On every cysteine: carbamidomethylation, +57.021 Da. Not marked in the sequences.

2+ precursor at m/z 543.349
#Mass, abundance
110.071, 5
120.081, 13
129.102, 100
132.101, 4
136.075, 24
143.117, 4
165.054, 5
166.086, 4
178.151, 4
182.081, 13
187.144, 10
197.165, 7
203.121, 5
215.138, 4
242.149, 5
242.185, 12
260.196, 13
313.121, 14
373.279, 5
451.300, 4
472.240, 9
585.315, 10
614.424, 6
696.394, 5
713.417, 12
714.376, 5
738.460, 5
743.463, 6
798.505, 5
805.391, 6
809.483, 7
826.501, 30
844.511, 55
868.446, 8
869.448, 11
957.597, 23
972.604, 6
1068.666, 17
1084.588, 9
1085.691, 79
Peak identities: 132.101 is y1+ | 242.185 is b2+ | 260.196 is y2+ | 373.279 is y3+ | 472.240 is int(TELQ) | 614.424 is y5+ | 696.394 is b6-NH3+ | 713.417 is b6+ | 743.463 is y6+ | 798.505 is a7+ | 826.501 is b7+ | 844.511 is y7+ | 957.597 is y8+ | 1085.691 is prec+
Top hit: KITELQLKL (very strong)
Monoisotopic mass: 1084.6856 Da
Bonds covered: 7 of 8
Source protein: Nucleoprotein TPR (TPR, P12270)
Precursor neutral mass: 1084.683 Da
Residues whose order the peaks leave open: L5-Q6

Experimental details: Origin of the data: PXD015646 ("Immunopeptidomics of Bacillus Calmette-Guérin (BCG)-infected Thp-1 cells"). Sample conditions: organism: Homo sapiens infected with Mycobacterium bovis BCG; strain: THP-1; material: macrophage-like cells (PMA-differentiated); treatment: infection with BCG-GFP; extract: HLA class I-bound peptides (W6/32 immunoprecipitation); fraction: pooled odd HPLC fractions. The samples were not digested with a protease. MS/MS acquired on Orbitrap Fusion Lumos.